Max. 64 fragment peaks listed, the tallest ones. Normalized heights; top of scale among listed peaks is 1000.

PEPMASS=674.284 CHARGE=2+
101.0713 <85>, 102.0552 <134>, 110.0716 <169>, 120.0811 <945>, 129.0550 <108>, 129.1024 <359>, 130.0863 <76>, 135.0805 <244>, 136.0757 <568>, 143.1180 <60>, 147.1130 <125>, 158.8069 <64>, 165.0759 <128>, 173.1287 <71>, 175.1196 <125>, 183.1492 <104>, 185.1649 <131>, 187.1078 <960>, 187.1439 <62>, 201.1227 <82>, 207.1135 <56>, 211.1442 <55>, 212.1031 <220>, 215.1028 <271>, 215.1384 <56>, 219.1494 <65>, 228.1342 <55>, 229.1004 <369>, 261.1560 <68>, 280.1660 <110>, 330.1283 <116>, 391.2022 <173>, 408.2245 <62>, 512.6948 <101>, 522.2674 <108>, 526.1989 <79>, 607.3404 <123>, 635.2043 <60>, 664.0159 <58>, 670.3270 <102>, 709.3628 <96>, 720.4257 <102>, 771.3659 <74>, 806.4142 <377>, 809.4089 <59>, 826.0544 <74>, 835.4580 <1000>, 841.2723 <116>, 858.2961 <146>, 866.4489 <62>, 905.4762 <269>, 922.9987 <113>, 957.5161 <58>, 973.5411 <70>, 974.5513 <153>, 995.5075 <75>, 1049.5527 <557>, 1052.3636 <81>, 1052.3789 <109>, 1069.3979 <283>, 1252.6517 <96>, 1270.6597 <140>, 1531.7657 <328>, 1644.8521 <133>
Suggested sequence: QDWHMC[Carbamidomethyl]PNIF
ID confidence: low, 60%
Precursor neutral mass: 1346.553 Da
What each peak is: [(101.0713, "a1"), (110.0716, "imm. H"), (120.0811, "imm. F"), (526.1989, "b8-H2O^2+"), (841.2723, "b6-NH3"), (858.2961, "b6"), (1052.3789, "b8-NH3"), (1069.3979, "b8")]

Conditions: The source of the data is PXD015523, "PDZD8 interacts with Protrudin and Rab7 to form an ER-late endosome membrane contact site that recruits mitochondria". The sample originates from Homo sapiens. Conditions of this sample: strain: HCT116; material: cells; treatment: DSP crosslinking; extract: immunoprecipitation, on-bead tryptic digest. Digestion of the proteins employed trypsin. Measurements were performed with Q Exactive Plus as the instrument. Multiply charged fragments may be listed at their singly charged m/z, since the data were charge-deconvoluted.